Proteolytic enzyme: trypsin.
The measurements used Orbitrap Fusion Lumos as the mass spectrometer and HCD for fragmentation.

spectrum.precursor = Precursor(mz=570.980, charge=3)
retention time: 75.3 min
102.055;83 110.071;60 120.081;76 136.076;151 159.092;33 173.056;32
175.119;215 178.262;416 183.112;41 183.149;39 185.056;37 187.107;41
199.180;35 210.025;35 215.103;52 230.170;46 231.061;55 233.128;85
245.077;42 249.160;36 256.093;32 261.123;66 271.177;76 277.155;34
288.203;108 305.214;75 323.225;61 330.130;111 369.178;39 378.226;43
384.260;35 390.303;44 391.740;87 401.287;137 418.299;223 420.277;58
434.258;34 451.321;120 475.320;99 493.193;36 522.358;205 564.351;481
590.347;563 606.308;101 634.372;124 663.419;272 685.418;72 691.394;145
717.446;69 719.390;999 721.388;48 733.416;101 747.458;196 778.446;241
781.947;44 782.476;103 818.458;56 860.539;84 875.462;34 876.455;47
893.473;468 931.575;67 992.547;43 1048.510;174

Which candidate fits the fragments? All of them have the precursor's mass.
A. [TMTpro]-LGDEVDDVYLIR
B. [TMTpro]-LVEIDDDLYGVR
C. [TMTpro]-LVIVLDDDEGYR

Choice A, [TMTpro]-LGDEVDDVYLIR.

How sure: firm
Matched peaks:
mz,ion
102.055,imm E
136.076,imm Y
173.056,internal-GD
175.119,y1
187.107,internal-VD-CO
215.103,internal-VD
231.061,internal-DD
245.077,internal-DE
249.160,internal-YL-CO
271.177,y2-NH3
277.155,internal-YL
288.203,y2
305.214,intact tag
330.130,internal-VDD
384.260,y3-NH3
390.303,a1
401.287,y3
418.299,b1
475.320,b2
493.193,internal-DDVY
564.351,y4
590.347,b3
663.419,y5
691.394,a4
719.390,b4
778.446,y6
818.458,b5
875.462,y7-H2O
876.455,y7-NH3
893.473,y7
992.547,y8
1048.510,b7